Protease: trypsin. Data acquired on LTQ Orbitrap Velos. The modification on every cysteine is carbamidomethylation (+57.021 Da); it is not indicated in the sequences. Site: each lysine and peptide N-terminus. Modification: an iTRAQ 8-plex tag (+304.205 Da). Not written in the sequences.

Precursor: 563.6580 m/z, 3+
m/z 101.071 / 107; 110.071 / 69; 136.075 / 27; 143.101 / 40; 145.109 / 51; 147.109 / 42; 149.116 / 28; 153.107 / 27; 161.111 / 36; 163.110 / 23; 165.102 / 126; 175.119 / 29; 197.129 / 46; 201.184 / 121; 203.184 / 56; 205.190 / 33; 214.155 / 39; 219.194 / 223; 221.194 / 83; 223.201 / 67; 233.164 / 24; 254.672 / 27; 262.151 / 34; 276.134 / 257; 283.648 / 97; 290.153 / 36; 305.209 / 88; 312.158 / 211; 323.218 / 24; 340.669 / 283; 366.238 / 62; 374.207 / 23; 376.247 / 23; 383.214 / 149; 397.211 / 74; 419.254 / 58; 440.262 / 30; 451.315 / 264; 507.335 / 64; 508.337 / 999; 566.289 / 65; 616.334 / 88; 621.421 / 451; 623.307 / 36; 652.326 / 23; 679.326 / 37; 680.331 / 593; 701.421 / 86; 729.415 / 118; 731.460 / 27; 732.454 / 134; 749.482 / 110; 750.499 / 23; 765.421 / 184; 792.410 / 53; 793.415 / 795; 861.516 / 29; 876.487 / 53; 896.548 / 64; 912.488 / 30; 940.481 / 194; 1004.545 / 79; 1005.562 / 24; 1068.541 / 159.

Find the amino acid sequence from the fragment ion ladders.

With m/z 563.6580 and charge 3+, the precursor has a neutral mass of 1687.952 Da.

y series from the C-terminal end, starting value H2O + H+ (19.018):
y1 451.315: +432.297 = K(+304.21)
y2 508.337: +57.022 = G
y3 621.421: +113.084 = L/I
y4 749.482: +128.061 = Q
y5 896.548: +147.066 = F
Last y ion to whole peptide (MH+): 792.41 = a gap that this step does not resolve

From a start of one proton (1.007), the b ions read from the N-terminal end:
b? 419.254: +418.247 = a gap consistent with N, or G + G, after taking off the terminal +304.21
b? 566.289: +147.035 = M(+15.99)
b? 623.307: +57.018 = G
b? 680.331: +57.024 = G
b? 793.415: +113.084 = L/I
b? 940.481: +147.066 = F
b? 1068.541: +128.060 = Q
What remains between the final b ion and the whole peptide (MH+, less water)? 602.41 = a gap that this step does not resolve

Together the steps give [418.247]M(+15.99)GGLFQLGK, with each open stretch written as its mass. Mass does not tell L from I, so L stands for either.

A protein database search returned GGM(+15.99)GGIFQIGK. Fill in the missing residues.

418.247: (+304.21)-GG, 418.248 by calculation
The whole peptide comes to 1687.954 Da, against 1687.952 measured.

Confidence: 0.99
Fragment matches:
- 451.32: y(1) +K
- 508.34: y(2) +G
- 254.67: y(2)++
- 621.42: y(3) +I
- 749.48: y(4) +Q
- 896.55: y(5) +F
- 419.25: b(2) +GG
- 566.29: b(3) +M(+15.99)
- 623.31: b(4) +G
- 680.33: b(5) +G
- 793.42: b(6) +I
- 940.48: b(7) +F
- 1068.54: b(8) +Q
- 732.45: y(4)-NH3
- 440.26: y(5)-NH3++
- 616.33: b(5)-CH4SO
- 729.42: b(6)-CH4SO
- 876.49: b(7)-CH4SO
- 1004.55: b(8)-CH4SO
- 765.42: a(6)
- 912.49: a(7)
- 276.13: int(FQ)
- 101.07: immonium Q
- 305.21: tag ion